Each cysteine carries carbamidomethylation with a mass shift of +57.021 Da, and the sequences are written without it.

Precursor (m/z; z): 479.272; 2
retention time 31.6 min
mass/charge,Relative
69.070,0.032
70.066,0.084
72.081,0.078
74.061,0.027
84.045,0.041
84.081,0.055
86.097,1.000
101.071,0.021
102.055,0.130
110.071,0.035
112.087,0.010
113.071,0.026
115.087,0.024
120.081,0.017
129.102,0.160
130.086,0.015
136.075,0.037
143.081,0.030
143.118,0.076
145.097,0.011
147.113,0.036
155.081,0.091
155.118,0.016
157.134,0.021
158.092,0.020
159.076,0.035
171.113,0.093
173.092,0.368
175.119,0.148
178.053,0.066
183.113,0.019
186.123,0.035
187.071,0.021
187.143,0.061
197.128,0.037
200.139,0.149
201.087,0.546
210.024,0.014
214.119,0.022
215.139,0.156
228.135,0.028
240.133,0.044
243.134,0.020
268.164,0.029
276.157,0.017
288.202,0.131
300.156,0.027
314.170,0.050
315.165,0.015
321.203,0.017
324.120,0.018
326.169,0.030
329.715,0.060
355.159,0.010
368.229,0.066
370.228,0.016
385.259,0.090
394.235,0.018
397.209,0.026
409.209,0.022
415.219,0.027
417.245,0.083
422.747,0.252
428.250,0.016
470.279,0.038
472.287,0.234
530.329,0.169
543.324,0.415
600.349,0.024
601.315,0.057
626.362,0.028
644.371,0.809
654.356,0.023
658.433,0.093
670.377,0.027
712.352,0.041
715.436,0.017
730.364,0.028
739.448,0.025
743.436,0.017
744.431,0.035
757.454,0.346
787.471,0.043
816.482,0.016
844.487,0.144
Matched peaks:
86.097,imm. L/I
644.371,y6
201.087,b2
543.324,y5
173.092,a2
757.454,y7
472.287,y4
215.139,IT internal
175.119,y1
288.202,y2
102.055,imm. E
385.259,y3
70.066,imm. P
368.229,y3-NH3
187.143,IT-CO internal
314.170,b3
84.045,imm. E-H2O
197.128,IT-H2O internal
159.076,AS internal
228.135,y4-NH3++
626.362,y6-H2O
415.219,b4
74.061,imm. T
397.209,b4-H2O
739.448,y7-H2O
158.092,y1-NH3
243.134,EI internal
370.228,y7-H2O++
112.087,imm. R-NH3
Sequences that fit: {"AEITASPLR": "99%"}
Modified residues: none | Chemical formula: C41H72N12O14 | Backbone bonds with an ion: 7 of 8 | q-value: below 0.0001 | Measured neutral mass: 956.529 Da | Order not shown by the fragments: A1-E2
Apparently also in the isolation window: IGEKLELR, charge 2, m/z 479.29; its peaks: b2 171.113, b3 300.156, y3 417.245, b4 428.250, y4 530.329, b6 670.377, y7 844.487

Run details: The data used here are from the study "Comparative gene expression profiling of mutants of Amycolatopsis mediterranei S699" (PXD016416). The sample was obtained from Amycolatopsis mediterranei S699. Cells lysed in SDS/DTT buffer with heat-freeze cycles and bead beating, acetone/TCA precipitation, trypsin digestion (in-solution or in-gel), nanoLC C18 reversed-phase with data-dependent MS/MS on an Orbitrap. Protease for the digest: trypsin. The instrument was Q Exactive.